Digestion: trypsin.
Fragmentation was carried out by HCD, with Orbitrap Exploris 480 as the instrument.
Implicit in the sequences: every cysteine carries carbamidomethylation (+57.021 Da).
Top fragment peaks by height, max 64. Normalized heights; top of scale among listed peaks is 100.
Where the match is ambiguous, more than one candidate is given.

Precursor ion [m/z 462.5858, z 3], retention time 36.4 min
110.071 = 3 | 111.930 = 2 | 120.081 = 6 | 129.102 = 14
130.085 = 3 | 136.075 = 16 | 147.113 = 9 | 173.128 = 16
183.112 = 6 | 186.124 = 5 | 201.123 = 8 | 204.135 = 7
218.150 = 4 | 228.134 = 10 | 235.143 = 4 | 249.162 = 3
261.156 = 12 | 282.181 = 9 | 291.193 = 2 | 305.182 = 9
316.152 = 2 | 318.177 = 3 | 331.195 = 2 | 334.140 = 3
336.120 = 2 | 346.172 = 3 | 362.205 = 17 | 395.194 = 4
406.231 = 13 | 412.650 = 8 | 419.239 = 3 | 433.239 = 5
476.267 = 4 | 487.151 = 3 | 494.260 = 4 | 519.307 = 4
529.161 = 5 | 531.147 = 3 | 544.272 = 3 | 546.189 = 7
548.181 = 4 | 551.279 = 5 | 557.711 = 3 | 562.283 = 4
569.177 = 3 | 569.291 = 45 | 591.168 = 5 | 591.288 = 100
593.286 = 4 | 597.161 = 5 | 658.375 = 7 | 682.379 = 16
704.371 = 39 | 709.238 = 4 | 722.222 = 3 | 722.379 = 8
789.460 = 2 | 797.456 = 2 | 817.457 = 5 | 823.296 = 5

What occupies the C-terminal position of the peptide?
Lysine (K)

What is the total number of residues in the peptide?
It has 12 residues.

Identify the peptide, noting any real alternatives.
RVYGDIIYTSAK
Assignment confidence: 99%

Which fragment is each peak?
- b5, 591.29
- y5, 569.29
- b6, 704.37
- y6, 682.38
- immonium Y, 136.08
- y1-H2O, 129.10
- y4, 406.23
- y3, 305.18
- y1, 147.11
- y2-NH3, 201.12
- b2-NH3²⁺, 120.08
- b7, 817.46
- y5-H2O, 551.28
- y2, 218.15
- b4, 476.27
- y1-NH3, 130.09
- b3, 419.24
- a7, 789.46
- internal YGD, 336.12

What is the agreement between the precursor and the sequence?
theoretical_mz=462.5856; error=+0.4 ppm.

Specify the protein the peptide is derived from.
Succinate-semialdehyde dehydrogenase, mitochondrial (Aldh5a1, P51650), residues 161 to 172.

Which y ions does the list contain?
y1, y2, y3, y4, y5 and y6.